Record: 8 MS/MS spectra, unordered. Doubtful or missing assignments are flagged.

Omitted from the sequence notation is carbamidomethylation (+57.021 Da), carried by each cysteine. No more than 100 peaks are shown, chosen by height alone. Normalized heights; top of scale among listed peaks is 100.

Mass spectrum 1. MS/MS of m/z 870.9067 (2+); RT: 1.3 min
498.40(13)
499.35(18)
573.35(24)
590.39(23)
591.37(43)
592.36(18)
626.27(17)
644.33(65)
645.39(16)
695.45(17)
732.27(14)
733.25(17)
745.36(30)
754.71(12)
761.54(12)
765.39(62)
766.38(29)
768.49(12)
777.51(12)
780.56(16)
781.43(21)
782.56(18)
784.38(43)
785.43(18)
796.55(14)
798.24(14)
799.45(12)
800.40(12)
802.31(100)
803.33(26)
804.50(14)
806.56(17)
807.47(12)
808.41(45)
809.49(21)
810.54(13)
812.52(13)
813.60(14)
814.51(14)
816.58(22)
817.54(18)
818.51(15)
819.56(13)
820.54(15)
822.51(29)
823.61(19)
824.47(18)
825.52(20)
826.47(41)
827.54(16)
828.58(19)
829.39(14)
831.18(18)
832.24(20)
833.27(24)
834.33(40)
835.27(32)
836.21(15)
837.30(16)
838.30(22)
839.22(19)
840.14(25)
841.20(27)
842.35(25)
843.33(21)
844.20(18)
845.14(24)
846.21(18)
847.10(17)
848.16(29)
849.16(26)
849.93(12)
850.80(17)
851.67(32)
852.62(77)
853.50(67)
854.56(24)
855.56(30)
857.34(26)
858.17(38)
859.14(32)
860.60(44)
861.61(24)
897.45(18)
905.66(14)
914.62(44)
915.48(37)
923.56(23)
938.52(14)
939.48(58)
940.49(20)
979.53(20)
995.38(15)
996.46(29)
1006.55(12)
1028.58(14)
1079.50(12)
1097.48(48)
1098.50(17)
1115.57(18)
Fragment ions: y7 = 802.31, y5 = 644.33, b8 = 939.48, b10 = 1097.48, b7-H2O = 808.41, b7 = 826.47, y8 = 915.48, y6 = 745.36, b9 = 996.46, y7 isotope = 803.33, b7-H2O isotope = 809.49, b8 isotope = 940.49, y10 = 1115.57, b10 isotope = 1098.50, b5 = 626.27, b7 isotope = 827.54, y5 isotope = 645.39, y9 = 1028.58, b10-H2O = 1079.50
ID: (+26.02)-TGFYMSLIGTPDEQR (confidence 75%)

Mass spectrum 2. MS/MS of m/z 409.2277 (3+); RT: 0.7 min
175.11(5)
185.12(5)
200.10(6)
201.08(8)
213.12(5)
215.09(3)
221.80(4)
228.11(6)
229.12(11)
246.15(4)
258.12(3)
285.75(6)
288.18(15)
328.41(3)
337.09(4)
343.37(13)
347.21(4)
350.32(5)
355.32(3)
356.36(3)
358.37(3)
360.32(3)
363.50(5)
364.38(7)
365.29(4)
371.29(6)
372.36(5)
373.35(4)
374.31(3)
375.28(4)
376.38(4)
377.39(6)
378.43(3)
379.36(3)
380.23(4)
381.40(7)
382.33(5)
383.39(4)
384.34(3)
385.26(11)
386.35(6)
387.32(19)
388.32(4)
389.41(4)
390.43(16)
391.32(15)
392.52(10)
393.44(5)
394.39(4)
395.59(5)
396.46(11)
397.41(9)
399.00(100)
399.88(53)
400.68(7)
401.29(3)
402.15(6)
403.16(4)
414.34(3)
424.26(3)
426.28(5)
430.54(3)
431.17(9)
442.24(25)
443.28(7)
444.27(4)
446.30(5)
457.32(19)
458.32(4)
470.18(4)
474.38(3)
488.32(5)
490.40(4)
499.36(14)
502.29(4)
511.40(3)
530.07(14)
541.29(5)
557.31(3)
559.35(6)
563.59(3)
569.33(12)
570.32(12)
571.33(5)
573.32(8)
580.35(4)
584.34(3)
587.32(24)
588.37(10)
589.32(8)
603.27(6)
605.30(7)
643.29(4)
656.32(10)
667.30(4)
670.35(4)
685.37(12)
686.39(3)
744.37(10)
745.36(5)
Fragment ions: y4 = 457.32, y10++ = 499.36, y6++ or y3 = 343.37, y6 = 685.37, y5 = 570.32, b8++ = 385.26, b2 = 229.12, b7 = 656.32, a2 = 201.08, b6 = 541.29, y5 isotope = 571.33, y4 isotope = 458.32, y6 isotope = 686.39
ID: VEGGVVDLNT(-18.01)LK (confidence 85%)

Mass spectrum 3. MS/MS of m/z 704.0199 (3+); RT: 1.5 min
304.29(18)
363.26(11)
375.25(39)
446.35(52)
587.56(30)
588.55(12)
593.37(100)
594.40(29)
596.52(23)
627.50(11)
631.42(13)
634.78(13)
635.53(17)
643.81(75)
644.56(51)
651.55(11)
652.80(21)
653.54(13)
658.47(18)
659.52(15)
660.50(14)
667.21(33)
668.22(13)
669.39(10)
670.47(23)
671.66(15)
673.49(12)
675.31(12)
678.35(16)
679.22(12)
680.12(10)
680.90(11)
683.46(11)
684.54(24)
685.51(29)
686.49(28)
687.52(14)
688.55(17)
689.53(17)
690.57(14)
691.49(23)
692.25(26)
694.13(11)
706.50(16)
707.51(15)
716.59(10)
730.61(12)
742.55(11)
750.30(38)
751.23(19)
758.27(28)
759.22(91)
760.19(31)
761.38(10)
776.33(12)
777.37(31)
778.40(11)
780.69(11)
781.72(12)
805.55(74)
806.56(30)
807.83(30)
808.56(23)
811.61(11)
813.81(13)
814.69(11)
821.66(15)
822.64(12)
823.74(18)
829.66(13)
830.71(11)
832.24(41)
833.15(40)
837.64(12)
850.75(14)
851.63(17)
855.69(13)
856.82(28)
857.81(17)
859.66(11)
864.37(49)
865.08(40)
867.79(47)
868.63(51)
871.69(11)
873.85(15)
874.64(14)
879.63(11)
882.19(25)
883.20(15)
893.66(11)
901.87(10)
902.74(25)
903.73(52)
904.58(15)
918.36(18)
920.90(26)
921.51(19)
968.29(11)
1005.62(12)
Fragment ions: y5 = 593.37, y7 = 805.55, y4 = 446.35, b16++ = 868.63, y3 = 375.25, y12++ = 667.21, y7 isotope = 806.56, y5 isotope = 594.40, y2 = 304.29, y6 = 706.50, b12++ = 653.54, y11++ = 631.42, y9 = 1005.62, y13++ = 716.59
ID: Q(+0.98)YAPMSVAQQSLVLFAAER (confidence 20%); else QYAPMSVAQQ(+0.98)SLVLFAAER (confidence 5%); else QYAPMSVAQ(+0.98)QSLVLFAAER (confidence 5%)
The doubt is over which residue is modified.

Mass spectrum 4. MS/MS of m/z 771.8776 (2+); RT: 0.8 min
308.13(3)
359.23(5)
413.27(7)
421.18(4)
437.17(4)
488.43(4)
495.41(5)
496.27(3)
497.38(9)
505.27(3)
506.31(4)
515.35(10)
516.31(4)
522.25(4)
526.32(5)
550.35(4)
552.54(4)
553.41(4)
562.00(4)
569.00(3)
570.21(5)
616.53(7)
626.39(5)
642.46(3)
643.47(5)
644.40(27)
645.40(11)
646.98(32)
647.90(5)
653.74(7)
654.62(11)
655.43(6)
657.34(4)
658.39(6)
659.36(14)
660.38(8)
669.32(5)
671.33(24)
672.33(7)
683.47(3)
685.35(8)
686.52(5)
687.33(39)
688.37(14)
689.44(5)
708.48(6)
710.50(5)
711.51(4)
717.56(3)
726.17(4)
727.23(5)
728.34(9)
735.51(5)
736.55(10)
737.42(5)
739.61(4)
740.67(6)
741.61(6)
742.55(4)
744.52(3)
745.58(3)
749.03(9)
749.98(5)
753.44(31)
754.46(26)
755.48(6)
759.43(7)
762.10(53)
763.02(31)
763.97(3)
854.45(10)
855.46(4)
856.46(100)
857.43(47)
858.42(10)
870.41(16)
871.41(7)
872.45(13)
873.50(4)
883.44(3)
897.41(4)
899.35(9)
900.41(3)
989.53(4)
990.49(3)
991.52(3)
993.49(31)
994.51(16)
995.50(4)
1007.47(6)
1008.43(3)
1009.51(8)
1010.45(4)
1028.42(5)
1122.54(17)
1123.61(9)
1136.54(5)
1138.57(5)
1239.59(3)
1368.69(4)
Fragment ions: -
ID: unassigned

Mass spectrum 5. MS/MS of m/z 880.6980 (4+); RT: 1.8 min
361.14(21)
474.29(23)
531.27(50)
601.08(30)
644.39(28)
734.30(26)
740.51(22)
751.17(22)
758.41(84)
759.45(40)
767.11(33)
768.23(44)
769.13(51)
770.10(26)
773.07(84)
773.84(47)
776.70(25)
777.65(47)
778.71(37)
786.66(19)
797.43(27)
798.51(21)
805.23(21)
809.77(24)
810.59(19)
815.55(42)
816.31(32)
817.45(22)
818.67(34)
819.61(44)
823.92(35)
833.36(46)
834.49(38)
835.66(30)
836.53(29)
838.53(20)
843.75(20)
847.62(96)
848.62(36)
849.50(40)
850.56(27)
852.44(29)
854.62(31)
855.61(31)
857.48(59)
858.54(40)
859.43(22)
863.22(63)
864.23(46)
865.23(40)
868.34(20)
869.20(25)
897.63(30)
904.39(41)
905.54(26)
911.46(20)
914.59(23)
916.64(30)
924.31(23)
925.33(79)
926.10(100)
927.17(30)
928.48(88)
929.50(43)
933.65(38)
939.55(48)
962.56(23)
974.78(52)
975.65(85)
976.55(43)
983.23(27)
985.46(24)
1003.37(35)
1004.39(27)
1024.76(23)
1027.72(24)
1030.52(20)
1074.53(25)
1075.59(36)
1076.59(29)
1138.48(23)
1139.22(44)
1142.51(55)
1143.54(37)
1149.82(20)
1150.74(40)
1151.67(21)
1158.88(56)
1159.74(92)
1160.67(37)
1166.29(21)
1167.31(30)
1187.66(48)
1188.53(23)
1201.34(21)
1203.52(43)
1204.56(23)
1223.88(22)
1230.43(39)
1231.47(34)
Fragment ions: -
ID: unknown

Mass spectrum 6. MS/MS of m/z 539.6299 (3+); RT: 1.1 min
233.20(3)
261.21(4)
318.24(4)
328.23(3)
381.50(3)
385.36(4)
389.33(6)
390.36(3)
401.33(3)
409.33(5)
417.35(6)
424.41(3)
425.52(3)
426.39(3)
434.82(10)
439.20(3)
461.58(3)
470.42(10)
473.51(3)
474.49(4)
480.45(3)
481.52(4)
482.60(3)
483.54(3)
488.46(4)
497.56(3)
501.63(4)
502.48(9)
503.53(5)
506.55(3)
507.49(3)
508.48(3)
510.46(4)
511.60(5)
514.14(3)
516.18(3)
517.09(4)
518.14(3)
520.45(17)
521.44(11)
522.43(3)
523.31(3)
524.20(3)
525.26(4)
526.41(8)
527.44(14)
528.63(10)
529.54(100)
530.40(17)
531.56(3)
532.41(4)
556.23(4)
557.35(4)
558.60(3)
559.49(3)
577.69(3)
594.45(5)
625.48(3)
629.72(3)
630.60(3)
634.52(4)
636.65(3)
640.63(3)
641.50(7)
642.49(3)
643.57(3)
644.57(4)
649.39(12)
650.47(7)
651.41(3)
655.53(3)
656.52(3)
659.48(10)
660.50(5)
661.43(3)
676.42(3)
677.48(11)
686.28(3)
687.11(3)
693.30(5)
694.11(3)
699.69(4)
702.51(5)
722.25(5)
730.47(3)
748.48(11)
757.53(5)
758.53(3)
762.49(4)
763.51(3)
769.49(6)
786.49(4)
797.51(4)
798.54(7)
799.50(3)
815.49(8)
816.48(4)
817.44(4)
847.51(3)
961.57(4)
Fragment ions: b10++ = 527.44, y6 = 677.48, y7 = 748.48, y6-H2O = 659.48, b8++ = 434.82, b9++ = 470.42, b7 = 769.49, y6-H2O isotope = 660.50, y9 = 961.57, b6 = 655.53, y8 = 847.51
ID: IVTNNLNVANTLMAK isolated at M+1 (confidence 99%)

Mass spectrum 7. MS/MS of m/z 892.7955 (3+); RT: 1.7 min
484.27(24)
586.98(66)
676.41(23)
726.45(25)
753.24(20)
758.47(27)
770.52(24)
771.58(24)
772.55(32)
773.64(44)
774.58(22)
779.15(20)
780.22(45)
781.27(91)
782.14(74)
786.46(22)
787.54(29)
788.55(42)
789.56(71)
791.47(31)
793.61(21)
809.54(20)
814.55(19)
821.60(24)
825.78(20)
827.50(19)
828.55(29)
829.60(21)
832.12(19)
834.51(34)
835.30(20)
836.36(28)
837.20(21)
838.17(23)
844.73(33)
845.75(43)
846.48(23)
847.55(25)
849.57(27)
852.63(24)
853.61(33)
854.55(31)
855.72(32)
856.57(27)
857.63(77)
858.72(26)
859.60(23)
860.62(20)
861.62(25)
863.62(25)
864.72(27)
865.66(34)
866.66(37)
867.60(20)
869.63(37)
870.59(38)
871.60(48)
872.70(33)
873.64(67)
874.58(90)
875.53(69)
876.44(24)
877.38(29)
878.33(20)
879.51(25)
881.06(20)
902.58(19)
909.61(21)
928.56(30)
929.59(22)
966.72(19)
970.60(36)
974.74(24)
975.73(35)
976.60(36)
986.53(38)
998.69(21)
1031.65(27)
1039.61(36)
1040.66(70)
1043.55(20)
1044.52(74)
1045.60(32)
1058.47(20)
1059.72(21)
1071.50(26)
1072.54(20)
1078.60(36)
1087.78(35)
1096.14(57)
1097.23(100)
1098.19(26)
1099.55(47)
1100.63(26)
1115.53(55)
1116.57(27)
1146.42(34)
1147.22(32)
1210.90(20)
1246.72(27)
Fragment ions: y19++ = 1097.23, y14++ = 781.27, b19++ = 1044.52, y18++ = 1040.66, b10 = 1115.53, b9 = 986.53, b15++ = 865.66, y7 = 791.47, y22++ = 1246.72, b10 isotope = 1116.57, b7 = 726.45, b5 = 484.27, y10-NH3 = 1043.55, y16++ = 902.58
ID: LAAEVLEM(+15.99)IEPYIKP(+15.99)GVTTGELDR (confidence 50%); else LAAEVLEM(+15.99)IEP(+15.99)YIKPGVTTGELDR (confidence 20%)
The doubt is over which residue is modified.

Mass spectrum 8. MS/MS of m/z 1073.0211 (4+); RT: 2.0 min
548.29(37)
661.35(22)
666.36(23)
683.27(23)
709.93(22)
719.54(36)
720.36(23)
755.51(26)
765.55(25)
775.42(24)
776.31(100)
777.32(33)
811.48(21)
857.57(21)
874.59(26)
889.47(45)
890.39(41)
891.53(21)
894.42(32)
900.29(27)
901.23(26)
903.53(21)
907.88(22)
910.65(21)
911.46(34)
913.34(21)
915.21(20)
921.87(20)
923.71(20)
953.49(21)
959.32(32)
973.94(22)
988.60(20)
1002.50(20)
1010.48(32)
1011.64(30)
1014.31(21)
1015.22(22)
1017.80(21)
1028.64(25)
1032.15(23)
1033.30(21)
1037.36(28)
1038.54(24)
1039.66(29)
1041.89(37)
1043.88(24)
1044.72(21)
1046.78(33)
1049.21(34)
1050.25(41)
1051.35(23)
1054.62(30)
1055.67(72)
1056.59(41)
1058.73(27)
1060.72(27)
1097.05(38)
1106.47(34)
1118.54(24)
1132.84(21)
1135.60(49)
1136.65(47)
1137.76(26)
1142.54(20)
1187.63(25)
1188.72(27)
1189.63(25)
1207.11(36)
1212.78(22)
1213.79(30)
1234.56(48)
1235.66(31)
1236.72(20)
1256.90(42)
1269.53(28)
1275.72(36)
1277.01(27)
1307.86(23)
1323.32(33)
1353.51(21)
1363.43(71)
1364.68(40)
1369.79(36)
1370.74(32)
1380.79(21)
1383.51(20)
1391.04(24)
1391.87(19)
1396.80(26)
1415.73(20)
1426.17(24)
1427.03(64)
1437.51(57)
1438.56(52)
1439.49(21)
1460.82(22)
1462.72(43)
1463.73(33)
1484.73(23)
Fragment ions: b28++ = 1427.03, y12 = 1437.51, y12 isotope = 1438.56, y7 = 889.47, b22++ = 1097.05, b35+++ = 1207.11, y9 = 1106.47, y8 or y18++ = 1049.21, b17++ = 874.59, b7 = 765.55, b23++ = 1132.84, y14++ = 811.48, b19++ = 953.49
ID: KLEEHGALAN(+0.98)TIVVVATASESAALQYLAPYAGCAM(+15.99)GEYFR (confidence 60%)

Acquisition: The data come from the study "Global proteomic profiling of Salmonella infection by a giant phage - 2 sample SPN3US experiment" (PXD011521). Proteolysis: trypsin. The instrument was LTQ Orbitrap Velos. MS2 resolution: low (0.5 m/z tolerance).